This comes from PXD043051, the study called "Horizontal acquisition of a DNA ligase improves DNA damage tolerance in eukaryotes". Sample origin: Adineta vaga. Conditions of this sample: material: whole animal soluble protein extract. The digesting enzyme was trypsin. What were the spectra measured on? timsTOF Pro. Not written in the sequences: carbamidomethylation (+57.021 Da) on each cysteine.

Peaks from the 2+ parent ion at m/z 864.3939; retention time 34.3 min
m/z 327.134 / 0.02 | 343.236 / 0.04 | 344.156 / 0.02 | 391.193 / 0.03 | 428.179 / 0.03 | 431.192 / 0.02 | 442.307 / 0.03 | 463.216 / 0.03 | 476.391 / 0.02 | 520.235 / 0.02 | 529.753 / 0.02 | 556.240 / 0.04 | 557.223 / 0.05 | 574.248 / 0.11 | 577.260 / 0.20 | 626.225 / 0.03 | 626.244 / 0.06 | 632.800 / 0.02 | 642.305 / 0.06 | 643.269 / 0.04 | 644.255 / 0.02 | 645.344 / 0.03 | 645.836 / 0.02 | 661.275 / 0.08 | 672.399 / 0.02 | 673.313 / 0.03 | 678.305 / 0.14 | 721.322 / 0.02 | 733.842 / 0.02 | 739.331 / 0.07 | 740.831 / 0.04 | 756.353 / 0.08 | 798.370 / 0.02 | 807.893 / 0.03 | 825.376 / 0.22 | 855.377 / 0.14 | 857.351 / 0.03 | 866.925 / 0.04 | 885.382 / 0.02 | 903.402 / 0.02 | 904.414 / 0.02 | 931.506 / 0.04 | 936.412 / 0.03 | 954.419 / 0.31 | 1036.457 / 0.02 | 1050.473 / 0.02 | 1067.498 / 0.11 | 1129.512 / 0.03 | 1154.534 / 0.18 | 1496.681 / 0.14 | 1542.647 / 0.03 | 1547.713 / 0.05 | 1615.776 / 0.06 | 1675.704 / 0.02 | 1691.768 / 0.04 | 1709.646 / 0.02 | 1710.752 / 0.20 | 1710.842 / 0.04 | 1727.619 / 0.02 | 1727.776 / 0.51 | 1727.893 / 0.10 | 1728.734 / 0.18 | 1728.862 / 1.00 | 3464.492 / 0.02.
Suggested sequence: TETNQSIEFTGETDR, 99%
Monoisotopic mass: 1726.7646 Da | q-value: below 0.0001 | Order taken from the database: T1-Q5, T13-R15
Peaks accounted for: 344.156: internal-TNQ | 391.193: y3 | 428.179: b4-H2O | 520.235: y4 | 556.240: b5-H2O | 557.223: b5-NH3 | 574.248: b5 | 577.260: y5 | 632.800: y11-H2O++ | 643.269: b6-H2O | 644.255: b6-NH3 | 661.275: b6 | 678.305: y6 | 740.831: y13-NH3++ | 756.353: b7-H2O | 825.376: y7 | 855.377: p-H2O++ | 885.382: b8-H2O | 903.402: b8 | 936.412: y8-H2O | 954.419: y8 | 1050.473: b9 | 1067.498: y9 | 1154.534: y10 | 1727.776: p